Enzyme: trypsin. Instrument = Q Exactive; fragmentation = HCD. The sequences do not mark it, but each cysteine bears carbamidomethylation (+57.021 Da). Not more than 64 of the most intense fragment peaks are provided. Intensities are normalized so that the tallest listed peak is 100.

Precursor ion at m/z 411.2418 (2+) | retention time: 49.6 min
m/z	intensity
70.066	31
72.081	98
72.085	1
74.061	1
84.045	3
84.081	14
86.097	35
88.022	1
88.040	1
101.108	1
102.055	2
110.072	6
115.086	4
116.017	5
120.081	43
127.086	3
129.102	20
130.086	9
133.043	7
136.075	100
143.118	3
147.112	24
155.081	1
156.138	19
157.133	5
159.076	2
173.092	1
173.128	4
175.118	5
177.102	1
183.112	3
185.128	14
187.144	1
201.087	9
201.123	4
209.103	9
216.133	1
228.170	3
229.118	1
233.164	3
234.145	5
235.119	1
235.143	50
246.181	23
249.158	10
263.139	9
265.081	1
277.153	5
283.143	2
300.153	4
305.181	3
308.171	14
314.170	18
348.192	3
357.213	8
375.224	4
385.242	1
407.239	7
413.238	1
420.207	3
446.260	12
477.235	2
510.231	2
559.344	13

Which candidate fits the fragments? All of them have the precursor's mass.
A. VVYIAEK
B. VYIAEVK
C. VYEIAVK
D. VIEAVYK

It is B, VYIAEVK.

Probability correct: 0.98
Identified fragments:
147.112: y1
246.181: y2
375.224: y3
446.260: y4
559.344: y5
263.139: b2
129.102: y1-18
130.086: y1-17
228.170: y2-18
357.213: y3-18
235.143: a2
157.133: internal IA-28
173.092: internal AE-28
185.128: internal IA
201.087: internal AE
201.123: internal EV-28
229.118: internal EV
249.158: internal YI-28
277.153: internal YI
300.153: internal AEV
314.170: internal IAE
348.192: internal YIA
413.238: internal IAEV
477.235: internal YIAE
72.081: imm V
84.045: imm E-18
84.081: imm K-17
86.097: imm L/I
101.108: imm K
102.055: imm E
136.075: imm Y